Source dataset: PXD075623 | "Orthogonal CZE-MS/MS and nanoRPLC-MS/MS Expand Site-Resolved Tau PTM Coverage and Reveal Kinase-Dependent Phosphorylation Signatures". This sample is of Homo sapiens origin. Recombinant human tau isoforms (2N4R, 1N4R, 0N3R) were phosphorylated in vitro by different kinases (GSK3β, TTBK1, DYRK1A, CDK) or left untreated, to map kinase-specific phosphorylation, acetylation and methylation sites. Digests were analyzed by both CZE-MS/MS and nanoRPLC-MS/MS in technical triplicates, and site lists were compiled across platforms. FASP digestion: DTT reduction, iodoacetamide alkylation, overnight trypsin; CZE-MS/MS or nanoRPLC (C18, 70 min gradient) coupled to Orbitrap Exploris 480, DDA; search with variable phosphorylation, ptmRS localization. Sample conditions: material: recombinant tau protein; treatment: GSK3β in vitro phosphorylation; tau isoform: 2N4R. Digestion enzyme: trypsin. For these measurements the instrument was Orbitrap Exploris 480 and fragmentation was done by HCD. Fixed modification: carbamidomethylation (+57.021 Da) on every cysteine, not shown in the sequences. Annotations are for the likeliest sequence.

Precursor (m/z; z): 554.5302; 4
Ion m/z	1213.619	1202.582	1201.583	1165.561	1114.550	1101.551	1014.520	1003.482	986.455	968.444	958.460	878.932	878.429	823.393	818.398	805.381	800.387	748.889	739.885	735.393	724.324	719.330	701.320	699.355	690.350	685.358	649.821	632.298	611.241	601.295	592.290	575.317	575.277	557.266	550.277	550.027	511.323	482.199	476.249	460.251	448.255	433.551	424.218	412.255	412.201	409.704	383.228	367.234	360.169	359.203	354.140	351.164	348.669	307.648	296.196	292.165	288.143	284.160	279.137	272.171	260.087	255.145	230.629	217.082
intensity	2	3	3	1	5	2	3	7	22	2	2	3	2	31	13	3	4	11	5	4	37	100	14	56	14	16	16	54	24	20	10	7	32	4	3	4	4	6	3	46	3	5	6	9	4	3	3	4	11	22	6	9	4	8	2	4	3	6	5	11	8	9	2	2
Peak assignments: y2+ at 272.171; y3+ at 359.203; y4+ at 460.251; y4++ at 230.629; y5+ at 575.277; y5++ at 288.143; y6+ at 632.298; y7+ at 719.330; y7++ at 360.169; y8+ at 818.398; y8++ at 409.704; y10+ at 1014.520; y11+ at 1101.551; b2+ at 217.082; b3+ at 354.140; b5+ at 482.199; b6+ at 611.241; b7+ at 724.324; b8+ at 823.393; b8++ at 412.201; b9+ at 986.455; b10+ at 1114.550; b11+ at 1201.583; b11++ at 601.295; b12++ at 649.821; b12+++ at 433.551; b13++ at 699.355; b14++ at 748.889; b17++ at 878.429; y2-NH3+ at 255.145; y5-H2O+ at 557.266; y5-H2O++ at 279.137; y6-H2O++ at 307.648; y7-H2O+ at 701.320; y7-H2O++ at 351.164; y8-H2O+ at 800.387; b8-H2O+ at 805.381; b9-H2O+ at 968.444; b11-H2O++ at 592.290; b13-H2O++ at 690.350; b14-H2O++ at 739.885; a9+ at 958.460; precursor-H2O++++ at 550.027; precursor-NH3++++ at 550.277; internal SGD at 260.087; internal SPV at 284.160; internal YK at 292.165; internal PVV at 296.196; internal SPVV at 383.228; internal KSPV at 412.255; internal YKSP at 476.249; b17++ isotope at 878.932; b11+ isotope at 1202.582
Proposed sequence: TDHGAEIVYKSPVVSGDTSPR
Posterior probability: 99%
Formula: C95H151N27O34
Calculated mass: 2214.0917 Da
Precursor error: +0.0 ppm
Source protein: Microtubule-associated protein tau (MAPT, P10636)
Location: 703-723
Protein's organism: Homo sapiens
Stretches of unproven order: T1-D2, G4-A5, P20-R21